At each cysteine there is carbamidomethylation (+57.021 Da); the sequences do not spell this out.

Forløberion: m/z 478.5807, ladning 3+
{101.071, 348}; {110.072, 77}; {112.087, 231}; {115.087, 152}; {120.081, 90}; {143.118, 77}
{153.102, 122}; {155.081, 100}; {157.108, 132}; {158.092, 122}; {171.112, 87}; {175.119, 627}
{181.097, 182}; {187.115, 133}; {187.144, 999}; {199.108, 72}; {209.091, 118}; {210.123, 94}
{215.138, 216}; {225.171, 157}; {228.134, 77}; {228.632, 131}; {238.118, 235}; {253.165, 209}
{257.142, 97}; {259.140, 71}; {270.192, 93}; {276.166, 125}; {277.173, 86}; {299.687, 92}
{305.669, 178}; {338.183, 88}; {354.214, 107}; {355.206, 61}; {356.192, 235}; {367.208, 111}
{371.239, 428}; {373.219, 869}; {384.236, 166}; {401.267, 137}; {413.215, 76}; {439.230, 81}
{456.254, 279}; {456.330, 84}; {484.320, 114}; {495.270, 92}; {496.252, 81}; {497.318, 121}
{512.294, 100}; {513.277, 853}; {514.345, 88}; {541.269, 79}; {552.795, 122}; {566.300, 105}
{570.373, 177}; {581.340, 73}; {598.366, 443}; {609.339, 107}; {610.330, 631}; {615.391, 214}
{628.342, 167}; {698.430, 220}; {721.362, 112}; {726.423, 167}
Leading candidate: TLRLNQPGT(ph)PTR
Confidence: 99%
PTMs: phosphorylation on T9
Chemical formula: C57H101N20O21P
Precursor error: +1.0 ppm
Bonds covered: 8 of 11
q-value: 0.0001
Species: Homo sapiens
Measured neutral mass: 1432.720 Da
Residues whose order the peaks leave open: T1-L2, P7-T9
Peak assignments:
187.144,a2
373.219,y3
513.277,y5-98
610.330,y6-98
175.119,y1
598.366,b5
371.239,b3
101.071,immonium Q
456.254,y4-98
356.192,y3-17
112.087,immonium R-17
698.430,a6
215.138,b2
181.097,internal PT-18
305.669,y6-98^2
570.373,a5
726.423,b6
384.236,internal RLN
187.115,y3^2
157.108,y1-18
228.632,y4-98^2
276.166,y2
158.092,y1-17
497.318,internal LRLN
484.320,b4
354.214,b3-17
512.294,internal RLNQ
155.081,internal PG
257.142,y5-98^2
270.192,internal LR
299.687,b5^2
171.112,internal PT-28
456.330,a4
228.134,internal LN
581.340,b5-17
199.108,internal PT
259.140,y2-17
355.206,y3-18

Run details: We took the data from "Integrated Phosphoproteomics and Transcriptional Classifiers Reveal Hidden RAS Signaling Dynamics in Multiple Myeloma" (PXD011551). Species: Homo sapiens. Recorded for this sample: health: multiple myeloma; strain: MM.1S; extract: phosphopeptide enrichment (Fe3+-IMAC). Protease for the digest: trypsin. Spectra were recorded on Q Exactive Plus using HCD fragmentation.